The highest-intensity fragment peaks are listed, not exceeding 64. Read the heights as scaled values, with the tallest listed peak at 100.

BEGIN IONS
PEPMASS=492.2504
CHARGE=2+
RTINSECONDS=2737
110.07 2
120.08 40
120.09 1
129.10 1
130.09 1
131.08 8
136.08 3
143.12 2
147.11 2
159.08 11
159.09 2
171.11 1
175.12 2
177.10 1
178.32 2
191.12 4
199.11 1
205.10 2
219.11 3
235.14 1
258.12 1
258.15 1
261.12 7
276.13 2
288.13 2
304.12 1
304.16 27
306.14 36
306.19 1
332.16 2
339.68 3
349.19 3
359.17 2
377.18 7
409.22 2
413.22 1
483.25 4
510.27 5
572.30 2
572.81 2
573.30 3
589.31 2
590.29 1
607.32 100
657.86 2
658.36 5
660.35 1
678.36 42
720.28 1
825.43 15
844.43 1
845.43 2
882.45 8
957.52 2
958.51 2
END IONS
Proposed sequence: TGFAPTSFR
Probability: 0.99
Modifications: none
Molecular formula: C45H66N12O13
Theoretical neutral mass: 982.4872 Da
Precursor mass error: -1.0 ppm
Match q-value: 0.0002
Observed mass: 982.486 Da
Assignments:
607.32,y5
678.36,y6
120.08,imm(F)
306.14,b3
304.16,y5 2+
825.43,y7
159.08,b2
882.45,y8
131.08,a2
377.18,b4
510.27,y4
483.25,prec-H2O 2+
191.12,internal FA-CO
219.11,internal FA
349.19,a4
339.68,y6 2+
175.12,y1
409.22,y3
205.10,internal GF
589.31,y5-H2O
359.17,b4-H2O
288.13,b3-H2O
276.13,internal GFA
177.10,internal GF-CO
660.35,y6-H2O
171.11,internal PT-CO
590.29,y5-NH3
413.22,y7 2+
199.11,internal PT

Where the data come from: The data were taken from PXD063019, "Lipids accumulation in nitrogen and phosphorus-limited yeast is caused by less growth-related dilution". The study covers Yarrowia lipolytica and Rhodotorula toruloides. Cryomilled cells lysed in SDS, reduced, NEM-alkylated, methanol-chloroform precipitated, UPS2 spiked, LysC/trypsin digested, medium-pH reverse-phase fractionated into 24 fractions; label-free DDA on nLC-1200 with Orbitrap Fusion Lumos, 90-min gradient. The sample: strain: IFO0880; material: cells; method: label-free data-dependent acquisition, Orbitrap Fusion Lumos. The peptides come from proteins digested with trypsin. Fragmentation method: HCD.